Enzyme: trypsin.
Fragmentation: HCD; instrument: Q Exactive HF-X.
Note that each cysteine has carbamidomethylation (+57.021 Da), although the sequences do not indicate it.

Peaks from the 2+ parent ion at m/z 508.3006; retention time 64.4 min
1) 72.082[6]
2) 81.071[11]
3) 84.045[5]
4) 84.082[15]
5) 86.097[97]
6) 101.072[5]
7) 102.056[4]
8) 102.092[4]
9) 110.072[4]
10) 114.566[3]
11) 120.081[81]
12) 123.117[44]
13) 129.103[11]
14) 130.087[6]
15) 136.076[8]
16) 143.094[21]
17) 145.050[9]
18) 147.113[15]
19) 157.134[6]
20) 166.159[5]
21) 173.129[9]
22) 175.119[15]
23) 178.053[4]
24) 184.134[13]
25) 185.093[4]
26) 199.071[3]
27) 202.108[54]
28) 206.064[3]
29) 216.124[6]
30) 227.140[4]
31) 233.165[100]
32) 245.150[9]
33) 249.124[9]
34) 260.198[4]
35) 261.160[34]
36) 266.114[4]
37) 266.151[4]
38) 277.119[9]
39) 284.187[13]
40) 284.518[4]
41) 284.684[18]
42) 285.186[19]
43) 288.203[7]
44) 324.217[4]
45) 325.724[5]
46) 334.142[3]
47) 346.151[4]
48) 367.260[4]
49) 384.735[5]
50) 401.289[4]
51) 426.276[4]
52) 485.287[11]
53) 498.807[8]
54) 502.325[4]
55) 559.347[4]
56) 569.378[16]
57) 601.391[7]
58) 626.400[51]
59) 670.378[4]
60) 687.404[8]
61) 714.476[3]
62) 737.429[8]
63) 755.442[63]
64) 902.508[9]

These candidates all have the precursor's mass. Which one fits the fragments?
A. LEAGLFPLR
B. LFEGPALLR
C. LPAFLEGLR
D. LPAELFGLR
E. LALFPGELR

Best fit: B

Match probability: 0.99
Fragment assignments: 84.045 immonium E-H2O; 86.097 immonium L/I; 102.056 immonium E; 120.081 immonium F; 175.119 y1; 233.165 a2; 249.124 internal-FE-CO; 261.160 b2; 277.119 internal-FE; 288.203 y2; 334.142 internal-FEG; 401.289 y3; 569.378 y5; 626.400 y6; 737.429 y7-H2O; 755.442 y7; 902.508 y8